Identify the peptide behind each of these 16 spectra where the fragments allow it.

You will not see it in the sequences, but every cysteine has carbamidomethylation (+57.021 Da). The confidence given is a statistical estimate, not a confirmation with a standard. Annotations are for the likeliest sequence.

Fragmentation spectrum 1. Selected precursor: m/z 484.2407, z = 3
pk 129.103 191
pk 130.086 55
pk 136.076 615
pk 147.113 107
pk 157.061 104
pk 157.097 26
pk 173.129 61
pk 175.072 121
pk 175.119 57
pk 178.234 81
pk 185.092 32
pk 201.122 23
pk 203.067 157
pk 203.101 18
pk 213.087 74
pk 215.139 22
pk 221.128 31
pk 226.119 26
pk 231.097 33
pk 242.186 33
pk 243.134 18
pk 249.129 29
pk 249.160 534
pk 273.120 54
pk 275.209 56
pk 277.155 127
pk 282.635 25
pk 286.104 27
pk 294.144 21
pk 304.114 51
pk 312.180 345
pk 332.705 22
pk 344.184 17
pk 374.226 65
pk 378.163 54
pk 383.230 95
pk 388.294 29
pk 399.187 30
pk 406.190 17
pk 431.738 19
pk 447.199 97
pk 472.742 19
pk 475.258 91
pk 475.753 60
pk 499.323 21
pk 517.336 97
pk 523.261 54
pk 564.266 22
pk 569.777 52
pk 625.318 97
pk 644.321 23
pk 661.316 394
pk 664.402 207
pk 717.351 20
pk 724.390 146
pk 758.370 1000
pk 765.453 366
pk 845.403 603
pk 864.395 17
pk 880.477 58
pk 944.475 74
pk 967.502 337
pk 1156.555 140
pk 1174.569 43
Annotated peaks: 175.119 y1, 312.180 y2, 564.266 y4, 282.635 y4^2, 661.316 y5, 758.370 y6, 845.403 y7, 944.475 y8, 472.742 y8^2, 523.261 y9^2, 1174.569 y10, 644.321 y11^2, 277.155 b2, 406.190 b3, 1156.555 y10-H2O, 249.160 a2, 157.097 SP-CO internal, 173.129 TV-CO internal, 185.092 SP internal, 201.122 TV internal, 203.101 ET-CO internal, 213.087 ET-H2O internal, 215.139 LE-CO internal, 231.097 ET internal, 243.134 LE internal, 344.184 LET internal, 447.199 PPHD internal, 136.076 imm. Y
Plausible peptides:
1) YLETVSPPHDHR 99%
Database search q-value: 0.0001

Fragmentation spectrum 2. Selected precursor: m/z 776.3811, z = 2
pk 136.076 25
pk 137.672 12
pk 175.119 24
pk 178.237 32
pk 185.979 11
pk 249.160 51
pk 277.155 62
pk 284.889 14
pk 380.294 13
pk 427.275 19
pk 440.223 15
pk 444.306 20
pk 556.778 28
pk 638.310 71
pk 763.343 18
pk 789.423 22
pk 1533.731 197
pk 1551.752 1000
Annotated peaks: 175.119 y1, 444.306 y3, 789.423 y6, 556.778 y9^2, 638.310 y10^2, 277.155 b2, 440.223 b3, 763.343 b6, 427.275 y3-NH3, 249.160 a2, 1551.752 parent, 136.076 imm. Y
Plausible peptides:
1) YIYAHDETDRLR 90%
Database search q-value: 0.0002

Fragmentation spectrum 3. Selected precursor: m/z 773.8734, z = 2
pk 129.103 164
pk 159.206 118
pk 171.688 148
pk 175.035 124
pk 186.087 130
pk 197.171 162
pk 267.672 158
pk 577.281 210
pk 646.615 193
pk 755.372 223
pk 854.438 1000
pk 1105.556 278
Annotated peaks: 854.438 y8, 1105.556 y10, 186.087 b2, 129.103 y1-H2O
Plausible peptides:
1) ANQQNHPFYSGGVK 60%

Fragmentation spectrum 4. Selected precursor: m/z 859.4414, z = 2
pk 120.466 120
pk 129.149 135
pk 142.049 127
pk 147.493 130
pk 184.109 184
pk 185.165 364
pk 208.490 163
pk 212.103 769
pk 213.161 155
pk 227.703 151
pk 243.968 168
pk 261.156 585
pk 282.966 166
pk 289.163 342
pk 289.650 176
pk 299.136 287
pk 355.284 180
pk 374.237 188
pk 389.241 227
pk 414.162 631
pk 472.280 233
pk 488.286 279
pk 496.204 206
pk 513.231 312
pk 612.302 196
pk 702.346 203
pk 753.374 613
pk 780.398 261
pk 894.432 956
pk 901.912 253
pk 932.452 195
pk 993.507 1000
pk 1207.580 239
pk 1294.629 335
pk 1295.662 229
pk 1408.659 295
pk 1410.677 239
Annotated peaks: 261.156 y2, 374.237 y3, 488.286 y4, 780.398 y6, 894.432 y7, 993.507 y8, 1207.580 y10, 1294.629 y11, 1408.659 y12, 753.374 y13^2, 213.161 b2, 185.165 a2, 184.109 PN-CO internal, 212.103 PN internal, 299.136 PNS internal, 414.162 PNSD internal, 513.231 PNSDV internal, 612.302 PNSDVV internal
Plausible peptides:
1) IVPNSDVVNYENINK 99%
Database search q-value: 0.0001

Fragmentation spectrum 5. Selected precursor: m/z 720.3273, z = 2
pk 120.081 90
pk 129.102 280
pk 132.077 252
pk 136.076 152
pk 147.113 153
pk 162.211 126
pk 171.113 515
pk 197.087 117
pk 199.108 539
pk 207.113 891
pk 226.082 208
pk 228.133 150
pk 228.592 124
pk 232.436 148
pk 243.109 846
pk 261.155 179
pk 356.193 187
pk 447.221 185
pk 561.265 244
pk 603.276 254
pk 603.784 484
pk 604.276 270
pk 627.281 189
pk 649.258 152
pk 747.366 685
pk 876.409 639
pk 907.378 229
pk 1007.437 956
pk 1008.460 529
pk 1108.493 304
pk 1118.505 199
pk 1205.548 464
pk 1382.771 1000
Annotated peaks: 147.113 y1, 261.155 y2, 447.221 y4, 561.265 y5, 747.366 y7, 876.409 y8, 1007.437 y9, 1108.493 y10, 1205.548 y11, 603.276 y11^2, 129.102 y1-H2O, 207.113 a2, 171.113 PT-CO internal, 199.108 PT internal, 120.081 imm. F
Plausible peptides:
1) SFPTMESVNGENK 99%
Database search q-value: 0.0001

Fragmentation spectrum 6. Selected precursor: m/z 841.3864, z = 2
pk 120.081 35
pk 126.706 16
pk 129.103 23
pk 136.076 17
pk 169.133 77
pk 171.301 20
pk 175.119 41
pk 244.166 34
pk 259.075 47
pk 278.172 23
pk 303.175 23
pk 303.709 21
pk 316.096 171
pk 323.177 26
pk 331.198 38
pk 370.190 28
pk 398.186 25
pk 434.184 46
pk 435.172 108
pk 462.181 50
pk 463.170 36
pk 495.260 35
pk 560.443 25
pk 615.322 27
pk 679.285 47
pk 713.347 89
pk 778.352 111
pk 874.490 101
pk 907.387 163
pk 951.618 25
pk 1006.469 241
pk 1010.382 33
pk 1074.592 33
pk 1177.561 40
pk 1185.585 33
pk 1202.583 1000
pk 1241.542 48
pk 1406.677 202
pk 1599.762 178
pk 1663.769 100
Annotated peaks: 175.119 y1, 303.175 y2, 679.285 y5, 778.352 y6, 907.387 y7, 1006.469 y8, 1202.583 y10, 1406.677 y12, 259.075 b2-NH3, 316.096 b3-NH3, 462.181 b4-H2O, 463.170 b4-NH3, 120.081 imm. F
Plausible peptides:
1) QM(+15.99)GFPVVEVCSEQR 99%
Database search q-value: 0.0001

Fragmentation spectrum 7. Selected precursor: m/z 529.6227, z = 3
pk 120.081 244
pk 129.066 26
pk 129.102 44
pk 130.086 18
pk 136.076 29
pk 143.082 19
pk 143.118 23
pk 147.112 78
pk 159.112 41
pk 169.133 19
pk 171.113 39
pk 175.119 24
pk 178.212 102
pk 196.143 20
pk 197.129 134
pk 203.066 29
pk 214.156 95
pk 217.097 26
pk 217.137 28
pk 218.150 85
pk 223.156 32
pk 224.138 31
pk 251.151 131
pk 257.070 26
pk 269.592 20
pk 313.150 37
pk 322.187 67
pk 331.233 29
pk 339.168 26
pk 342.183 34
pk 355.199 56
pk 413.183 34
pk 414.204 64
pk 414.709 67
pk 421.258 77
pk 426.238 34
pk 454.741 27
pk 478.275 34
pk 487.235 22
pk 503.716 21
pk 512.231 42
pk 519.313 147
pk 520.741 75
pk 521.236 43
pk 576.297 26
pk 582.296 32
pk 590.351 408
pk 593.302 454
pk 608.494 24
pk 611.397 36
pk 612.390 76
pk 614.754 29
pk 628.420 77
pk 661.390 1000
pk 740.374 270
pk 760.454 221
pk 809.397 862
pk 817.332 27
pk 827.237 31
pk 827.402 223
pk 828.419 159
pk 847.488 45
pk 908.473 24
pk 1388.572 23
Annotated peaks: 147.112 y1, 218.150 y2, 331.233 y3, 519.313 y5, 590.351 y6, 661.390 y7, 760.454 y8, 847.488 y9, 251.151 b2, 322.187 b3, 421.258 b4, 478.275 b5, 593.302 b6, 740.374 b7, 827.402 b8, 414.204 b8^2, 129.102 y1-H2O, 130.086 y1-NH3, 809.397 b8-H2O, 908.473 b9-H2O, 454.741 b9-H2O^2, 223.156 a2, 143.082 AA internal, 143.118 AV-CO internal, 171.113 AV internal, 120.081 imm. F, 414.709 b8^2+i
Plausible peptides:
1) HLAVGDFSVAASTLAK 99%
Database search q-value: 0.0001

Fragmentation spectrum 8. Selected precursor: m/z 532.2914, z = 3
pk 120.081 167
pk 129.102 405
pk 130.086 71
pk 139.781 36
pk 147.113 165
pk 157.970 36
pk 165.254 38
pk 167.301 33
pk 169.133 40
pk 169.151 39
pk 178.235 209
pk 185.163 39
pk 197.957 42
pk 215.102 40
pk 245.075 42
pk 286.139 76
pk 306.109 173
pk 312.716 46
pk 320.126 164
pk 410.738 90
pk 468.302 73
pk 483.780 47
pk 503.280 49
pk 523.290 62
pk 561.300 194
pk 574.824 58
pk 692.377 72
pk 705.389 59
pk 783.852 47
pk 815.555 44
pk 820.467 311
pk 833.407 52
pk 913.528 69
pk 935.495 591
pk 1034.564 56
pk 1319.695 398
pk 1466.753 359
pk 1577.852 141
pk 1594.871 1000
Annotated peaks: 147.113 y1, 820.467 y7, 410.738 y7^2, 935.495 y8, 1034.564 y9, 1319.695 y12, 1466.753 y13, 561.300 b5, 129.102 y1-H2O, 130.086 y1-NH3, 215.102 VD internal, 286.139 GDL internal, 320.126 FGD internal, 120.081 imm. F
Plausible peptides:
1) KFGDLVDGAERFIK 90%
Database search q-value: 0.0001

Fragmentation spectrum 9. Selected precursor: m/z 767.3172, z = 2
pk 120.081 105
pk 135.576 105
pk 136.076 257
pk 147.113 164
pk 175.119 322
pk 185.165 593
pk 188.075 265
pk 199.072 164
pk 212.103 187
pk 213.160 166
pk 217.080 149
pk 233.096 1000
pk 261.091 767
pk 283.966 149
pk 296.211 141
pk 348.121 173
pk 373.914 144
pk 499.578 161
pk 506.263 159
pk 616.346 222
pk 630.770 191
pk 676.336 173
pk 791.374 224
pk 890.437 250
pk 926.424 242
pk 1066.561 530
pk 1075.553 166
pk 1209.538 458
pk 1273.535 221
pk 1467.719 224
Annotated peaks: 147.113 y1, 926.424 y7, 1273.535 y10, 261.091 b2, 348.121 b3, 1209.538 y10-CH4SO, 233.096 a2, 120.081 imm. F
Plausible peptides:
1) MESEMEQVFEM(+15.99)K 85%
2) MESEM(+15.99)EQVFEMK 5%
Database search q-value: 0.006

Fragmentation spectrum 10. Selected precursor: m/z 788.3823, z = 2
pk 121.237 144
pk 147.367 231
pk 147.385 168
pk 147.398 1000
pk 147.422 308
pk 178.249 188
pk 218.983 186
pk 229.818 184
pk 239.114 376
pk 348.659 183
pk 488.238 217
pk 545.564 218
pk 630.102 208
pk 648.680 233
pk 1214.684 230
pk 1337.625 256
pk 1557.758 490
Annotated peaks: 488.238 y4, 1337.625 y12, 239.114 b2
Plausible peptides:
1) HTPLLCHASAPEDK 60%

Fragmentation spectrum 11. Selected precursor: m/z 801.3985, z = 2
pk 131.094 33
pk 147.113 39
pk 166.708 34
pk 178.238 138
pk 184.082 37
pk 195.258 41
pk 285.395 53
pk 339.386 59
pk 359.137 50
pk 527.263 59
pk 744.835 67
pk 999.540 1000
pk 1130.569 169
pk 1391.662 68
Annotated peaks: 147.113 y1, 999.540 y9, 1130.569 y10, 1391.662 y12, 359.137 PTC internal
Plausible peptides:
1) LPTCMPPEELSSIK 90%
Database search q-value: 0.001

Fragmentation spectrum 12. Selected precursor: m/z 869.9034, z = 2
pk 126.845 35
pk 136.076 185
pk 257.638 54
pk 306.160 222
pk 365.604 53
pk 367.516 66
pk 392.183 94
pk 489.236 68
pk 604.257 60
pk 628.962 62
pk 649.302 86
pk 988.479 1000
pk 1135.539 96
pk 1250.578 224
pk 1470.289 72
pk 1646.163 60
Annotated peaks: 306.160 y2, 649.302 y5, 988.479 y8, 1135.539 y9, 1250.578 y10, 489.236 b4, 604.257 b5, 392.183 YID internal, 136.076 imm. Y
Plausible peptides:
1) (-17.03)-QTYIDFPLEDLDMR 90%
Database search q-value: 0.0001

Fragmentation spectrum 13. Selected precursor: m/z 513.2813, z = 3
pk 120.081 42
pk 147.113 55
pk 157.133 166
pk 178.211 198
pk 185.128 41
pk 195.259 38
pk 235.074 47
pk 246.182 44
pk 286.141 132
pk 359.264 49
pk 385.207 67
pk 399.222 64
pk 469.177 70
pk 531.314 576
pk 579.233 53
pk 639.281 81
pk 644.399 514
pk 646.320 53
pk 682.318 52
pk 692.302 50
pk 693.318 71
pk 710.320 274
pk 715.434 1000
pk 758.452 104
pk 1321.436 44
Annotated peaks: 147.113 y1, 246.182 y2, 359.264 y3, 531.314 y5, 644.399 y6, 715.434 y7, 235.074 b2, 469.177 b4, 639.281 b6, 710.320 b7, 646.320 b7-CH4SO, 692.302 b7-H2O, 157.133 AI-CO internal, 185.128 AI internal, 286.141 IGD internal, 385.207 GDLV internal, 399.222 IGDL internal, 120.081 imm. F
Plausible peptides:
1) M(+15.99)SSFIGAIAIGDLVK 99%
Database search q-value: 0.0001

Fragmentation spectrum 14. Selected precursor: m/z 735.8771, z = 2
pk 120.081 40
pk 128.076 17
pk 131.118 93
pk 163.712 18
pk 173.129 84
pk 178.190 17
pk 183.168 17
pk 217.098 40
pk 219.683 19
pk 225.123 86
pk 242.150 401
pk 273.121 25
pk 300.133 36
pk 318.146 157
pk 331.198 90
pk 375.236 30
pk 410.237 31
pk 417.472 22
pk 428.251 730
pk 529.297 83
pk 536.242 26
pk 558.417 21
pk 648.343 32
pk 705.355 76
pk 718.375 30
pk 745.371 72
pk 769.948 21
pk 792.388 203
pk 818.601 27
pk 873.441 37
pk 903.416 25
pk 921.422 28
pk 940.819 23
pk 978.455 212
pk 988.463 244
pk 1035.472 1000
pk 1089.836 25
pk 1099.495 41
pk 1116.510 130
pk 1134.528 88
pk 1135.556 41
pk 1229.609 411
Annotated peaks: 331.198 y3, 428.251 y4, 529.297 y5, 745.371 y7, 873.441 y8, 988.463 y9, 1116.510 y10, 1229.609 y11, 242.150 b2, 410.237 y4-H2O, 1099.495 y10-NH3, 225.123 b2-NH3
Plausible peptides:
1) LQLQDQSETPPSK 99%
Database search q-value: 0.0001

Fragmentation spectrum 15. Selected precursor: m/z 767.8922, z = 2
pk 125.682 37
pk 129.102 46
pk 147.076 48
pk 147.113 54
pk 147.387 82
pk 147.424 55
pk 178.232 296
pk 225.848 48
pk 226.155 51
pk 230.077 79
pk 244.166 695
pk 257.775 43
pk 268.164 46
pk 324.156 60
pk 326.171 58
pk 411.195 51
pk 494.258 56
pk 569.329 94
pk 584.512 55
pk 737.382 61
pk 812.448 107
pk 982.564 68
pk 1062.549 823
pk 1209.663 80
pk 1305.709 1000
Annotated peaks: 147.113 y1, 244.166 y2, 569.329 y5, 812.448 y8, 982.564 y10, 1305.709 y13, 230.077 b2, 129.102 y1-H2O, 226.155 y2-H2O, 324.156 PPE internal, 326.171 PLD internal, 494.258 PPEGI internal
Plausible peptides:
1) NDPPEGIAATPLDPK 90%
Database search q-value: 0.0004

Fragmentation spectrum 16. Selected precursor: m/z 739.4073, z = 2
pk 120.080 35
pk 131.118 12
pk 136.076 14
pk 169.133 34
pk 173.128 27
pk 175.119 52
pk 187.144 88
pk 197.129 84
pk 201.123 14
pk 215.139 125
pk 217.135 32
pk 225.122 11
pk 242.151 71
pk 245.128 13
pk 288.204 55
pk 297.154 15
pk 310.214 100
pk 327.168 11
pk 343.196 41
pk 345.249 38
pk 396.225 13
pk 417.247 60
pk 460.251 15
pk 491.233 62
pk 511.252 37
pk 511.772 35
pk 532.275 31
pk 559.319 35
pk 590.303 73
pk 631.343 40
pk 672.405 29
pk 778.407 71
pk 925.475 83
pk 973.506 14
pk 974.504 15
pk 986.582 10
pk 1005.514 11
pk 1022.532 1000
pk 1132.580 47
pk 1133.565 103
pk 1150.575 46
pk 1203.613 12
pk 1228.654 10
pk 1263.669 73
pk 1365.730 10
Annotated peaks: 175.119 y1, 288.204 y2, 417.247 y3, 532.275 y4, 631.343 y5, 778.407 y6, 925.475 y7, 1022.532 y8, 511.772 y8^2, 1150.575 y9, 1263.669 y10, 215.139 b2, 1005.514 y8-NH3, 1132.580 y9-H2O, 1133.565 y9-NH3, 197.129 b2-H2O, 310.214 b3-H2O, 187.144 a2, 217.135 PF-CO internal, 242.151 LQ internal, 245.128 PF internal, 343.196 TLQ internal, 120.080 imm. F
Plausible peptides:
1) ITLQPFFVDELR 99%
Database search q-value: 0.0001

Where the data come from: The study's record names Spodoptera frugiperda and Trichoplusia ni. Peptides were produced with trypsin as the protease. Fragment m/z values are singly charged equivalents where a charge could be assigned, and as recorded otherwise.